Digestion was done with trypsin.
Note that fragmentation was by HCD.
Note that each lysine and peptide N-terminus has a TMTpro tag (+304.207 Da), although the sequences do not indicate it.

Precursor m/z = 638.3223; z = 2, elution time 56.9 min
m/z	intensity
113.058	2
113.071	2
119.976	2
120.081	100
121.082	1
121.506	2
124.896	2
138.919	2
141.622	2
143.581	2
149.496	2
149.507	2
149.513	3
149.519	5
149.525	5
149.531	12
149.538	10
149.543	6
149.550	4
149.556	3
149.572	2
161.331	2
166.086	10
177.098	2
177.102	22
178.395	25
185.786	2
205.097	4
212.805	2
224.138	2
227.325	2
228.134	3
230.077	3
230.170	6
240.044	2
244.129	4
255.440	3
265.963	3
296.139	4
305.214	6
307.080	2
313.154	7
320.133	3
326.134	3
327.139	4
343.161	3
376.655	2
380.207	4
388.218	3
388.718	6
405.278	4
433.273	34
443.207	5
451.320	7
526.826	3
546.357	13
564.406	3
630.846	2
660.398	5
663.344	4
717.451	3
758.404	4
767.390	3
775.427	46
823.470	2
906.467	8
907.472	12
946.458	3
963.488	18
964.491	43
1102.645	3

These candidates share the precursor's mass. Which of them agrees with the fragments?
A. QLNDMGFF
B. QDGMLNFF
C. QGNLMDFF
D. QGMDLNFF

Best fit: A

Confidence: very high
Peak identities:
- 120.081: F immonium
- 166.086: y_1
- 177.102: int. GF-CO
- 205.097: int. GF
- 228.134: int. LN
- 230.077: int. ND
- 305.214: cleaved tag
- 313.154: y_2
- 343.161: int. LND
- 405.278: a_1
- 433.273: b_1
- 546.357: b_2
- 660.398: b_3
- 758.404: b_4-NH3
- 775.427: b_4
- 906.467: b_5
- 946.458: b_6-NH3
- 963.488: b_6